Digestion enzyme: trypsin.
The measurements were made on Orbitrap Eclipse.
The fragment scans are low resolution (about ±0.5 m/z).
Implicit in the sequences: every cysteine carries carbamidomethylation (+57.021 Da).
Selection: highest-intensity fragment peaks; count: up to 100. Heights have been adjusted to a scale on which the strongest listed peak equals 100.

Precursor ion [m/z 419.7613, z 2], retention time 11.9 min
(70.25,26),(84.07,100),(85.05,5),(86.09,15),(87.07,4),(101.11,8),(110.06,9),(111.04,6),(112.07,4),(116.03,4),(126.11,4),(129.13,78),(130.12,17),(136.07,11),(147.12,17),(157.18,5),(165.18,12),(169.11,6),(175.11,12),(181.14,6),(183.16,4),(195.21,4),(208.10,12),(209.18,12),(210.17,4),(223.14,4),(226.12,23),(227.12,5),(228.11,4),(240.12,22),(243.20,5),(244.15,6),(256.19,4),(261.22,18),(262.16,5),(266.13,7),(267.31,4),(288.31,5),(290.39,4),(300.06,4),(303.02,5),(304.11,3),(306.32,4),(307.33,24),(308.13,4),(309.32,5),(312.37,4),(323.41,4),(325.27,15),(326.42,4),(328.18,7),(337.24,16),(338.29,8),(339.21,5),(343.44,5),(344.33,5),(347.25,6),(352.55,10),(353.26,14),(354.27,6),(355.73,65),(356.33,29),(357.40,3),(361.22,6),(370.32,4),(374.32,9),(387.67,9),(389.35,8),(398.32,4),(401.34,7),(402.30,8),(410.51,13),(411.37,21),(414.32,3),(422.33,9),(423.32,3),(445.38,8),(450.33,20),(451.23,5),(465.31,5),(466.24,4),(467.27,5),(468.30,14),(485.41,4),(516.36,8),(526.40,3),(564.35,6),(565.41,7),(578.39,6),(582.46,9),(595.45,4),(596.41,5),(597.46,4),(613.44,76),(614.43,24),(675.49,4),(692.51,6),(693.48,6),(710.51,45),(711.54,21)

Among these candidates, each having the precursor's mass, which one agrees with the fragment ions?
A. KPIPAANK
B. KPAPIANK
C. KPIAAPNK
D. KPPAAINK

D, peptide KPPAAINK.

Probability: 0.99
Explained peaks:
129.13	y1-H2O
613.44	y6
355.73	y7++
710.51	y7
70.25	imm P
614.43	y6 isotope
307.33	y6++
226.12	b2
711.54	y7 isotope
261.22	y2
147.12	y1
86.09	imm L/I
209.18	b2-NH3
208.10	b2-H2O
374.32	y3
445.38	y4
101.11	a1
516.36	y5
244.15	y2-NH3
692.51	b7
578.39	b6
596.41	y6-NH3
465.31	b5
243.20	y2-H2O
675.49	b7-NH3
306.32	b3-NH3